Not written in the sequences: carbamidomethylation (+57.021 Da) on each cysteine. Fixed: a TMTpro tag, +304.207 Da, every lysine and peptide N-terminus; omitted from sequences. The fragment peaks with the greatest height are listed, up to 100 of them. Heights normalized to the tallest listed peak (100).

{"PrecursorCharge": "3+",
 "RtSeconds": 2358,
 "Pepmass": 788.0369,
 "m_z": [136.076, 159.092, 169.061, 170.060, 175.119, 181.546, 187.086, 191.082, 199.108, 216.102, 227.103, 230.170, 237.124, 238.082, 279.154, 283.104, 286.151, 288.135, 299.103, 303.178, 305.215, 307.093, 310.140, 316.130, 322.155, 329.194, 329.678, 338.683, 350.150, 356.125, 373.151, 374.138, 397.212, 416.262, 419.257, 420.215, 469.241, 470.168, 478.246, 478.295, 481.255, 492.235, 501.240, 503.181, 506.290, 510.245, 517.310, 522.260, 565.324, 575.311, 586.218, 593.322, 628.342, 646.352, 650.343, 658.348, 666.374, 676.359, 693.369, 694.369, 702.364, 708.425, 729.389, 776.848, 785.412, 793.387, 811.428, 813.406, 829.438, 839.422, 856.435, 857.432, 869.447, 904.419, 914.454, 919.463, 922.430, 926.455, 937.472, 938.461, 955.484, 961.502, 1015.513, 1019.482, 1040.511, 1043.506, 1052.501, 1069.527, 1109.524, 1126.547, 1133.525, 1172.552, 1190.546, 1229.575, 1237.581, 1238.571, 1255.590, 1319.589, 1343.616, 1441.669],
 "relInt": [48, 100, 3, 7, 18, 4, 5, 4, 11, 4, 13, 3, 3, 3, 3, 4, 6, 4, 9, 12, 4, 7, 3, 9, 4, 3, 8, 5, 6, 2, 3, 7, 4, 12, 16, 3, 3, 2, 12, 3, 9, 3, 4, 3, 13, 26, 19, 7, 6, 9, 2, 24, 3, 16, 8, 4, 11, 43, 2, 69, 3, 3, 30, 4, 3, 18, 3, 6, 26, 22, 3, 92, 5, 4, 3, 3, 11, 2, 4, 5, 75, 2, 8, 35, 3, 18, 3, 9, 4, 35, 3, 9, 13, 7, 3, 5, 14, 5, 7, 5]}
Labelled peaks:
  175.119 y1 +R
  303.178 y2 +Q
  416.262 y3 +L
  517.310 y4 +T
  646.352 y5 +E
  793.387 y6 +M[Oxidation]
  922.430 y7 +E
  1019.482 y8 +P
  510.245 y8²⁺
  1133.525 y9 +N
  1190.546 y10 +G
  1319.589 y11 +E
  419.257 b1 +N
  506.290 b2 +S
  593.322 b3 +S
  694.369 b4 +T
  857.432 b5 +Y
  1043.506 b6 +W
  1172.552 b7 +E
  1229.575 b8 +G
  1343.616 b9 +N
  286.151 y2-NH3
  628.342 y5-H2O
  729.389 y6-CH4SO
  904.419 y7-H2O
  955.484 y8-CH4SO
  478.246 y8-CH4SO²⁺
  501.240 y8-H2O²⁺
  1069.527 y9-CH4SO
  1126.547 y10-CH4SO
  1255.590 y11-CH4SO
  1441.669 y12-CH4SO
  575.311 b3-H2O
  676.359 b4-H2O
  839.422 b5-H2O
  478.295 a2
  565.324 a3
  666.374 a4
  829.438 a5
  1015.513 a6
  199.108 int(PE-CO)
  227.103 int(PE)
  288.135 int(WE-CO)
  316.130 int(WE)
  322.155 int(YW-CO)
  350.150 int(YW)
  356.125 int(PEM[Oxidation]-H2O)
  373.151 int(WEG)
  374.138 int(PEM[Oxidation])
  503.181 int(PEM[Oxidation]E)
  136.076 Imm-Y
  159.092 Imm-W
  305.215 tag ion
Possible sequences:
* NSSTYWEGNPEM[Oxidation]ETLQR, 99%
Modifications: oxidation on M12
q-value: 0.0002
From protein: Threonine--tRNA ligase 2, cytoplasmic (Tars3, Q8BLY2)
Location: 347-363
Taxon: Mus musculus
Precursor neutral mass: 2361.089 Da
Order not shown by the fragments: none

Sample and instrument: Sample species: Mus musculus. Cryopulverized cerebellum lysed by sonication, DTT/CAA, SP3 cleanup and on-bead Trypsin/LysC digestion; TMTpro labeling and high pH reverse phase fractionation; EASY-nLC 1200, 50 cm EASY-Spray column, Orbitrap Eclipse with MS2, SPS-MS3 or RTS-MS3 acquisition. Sample conditions: material: cerebellum; tmt mix: wild type and Fmr1 knockout. Enzymatic digestion was performed using trypsin. Instrument: Orbitrap Eclipse, HCD.